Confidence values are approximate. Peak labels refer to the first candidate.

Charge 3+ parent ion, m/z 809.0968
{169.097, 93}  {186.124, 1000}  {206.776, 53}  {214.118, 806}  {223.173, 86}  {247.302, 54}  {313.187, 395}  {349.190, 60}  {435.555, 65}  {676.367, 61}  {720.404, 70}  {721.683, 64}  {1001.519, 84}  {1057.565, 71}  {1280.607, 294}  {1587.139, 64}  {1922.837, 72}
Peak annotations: 349.190 is y3; 1280.607 is y10; 214.118 is b2; 313.187 is b3; 186.124 is a2
Matches:
#1 NVVLPLSLATHPQWFIEMAMK (60%)
Measured neutral mass: 2424.269 Da

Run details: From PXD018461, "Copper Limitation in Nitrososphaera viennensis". The specimen is from Nitrososphaera viennensis EN76. Sample details: strain: EN76; material: cells; treatment: copper limitation (TETA chelator); time: 13 days; extract: TRIzol protein extract. The proteins underwent trypsin digestion. Instrument = Q Exactive Plus. Peaks come from MaxQuant's processed lists, in which most multiply charged fragments are given as 1+.